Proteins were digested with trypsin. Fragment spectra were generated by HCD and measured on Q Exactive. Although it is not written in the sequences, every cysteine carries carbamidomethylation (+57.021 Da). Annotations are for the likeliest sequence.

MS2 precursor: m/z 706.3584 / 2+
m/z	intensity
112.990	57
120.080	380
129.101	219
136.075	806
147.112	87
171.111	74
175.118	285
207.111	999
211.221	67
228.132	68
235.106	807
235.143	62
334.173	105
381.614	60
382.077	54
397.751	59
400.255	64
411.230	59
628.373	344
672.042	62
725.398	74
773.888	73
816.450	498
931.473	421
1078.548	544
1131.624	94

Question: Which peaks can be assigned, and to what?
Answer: [(175.118, "y1 +R"), (628.373, "y6"), (816.450, "y8 +TS"), (931.473, "y9 +D"), (1078.548, "y10 +F"), (235.106, "b2 +AY"), (334.173, "b3 +V"), (207.111, "a2"), (120.080, "immonium F"), (136.075, "immonium Y")]

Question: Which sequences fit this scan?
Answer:
1. AYVFDTSPTALAR [99%]

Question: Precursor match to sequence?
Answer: m/z (calc) = 706.3644; error = -8.6 ppm.

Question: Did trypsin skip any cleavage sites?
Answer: No missed sites.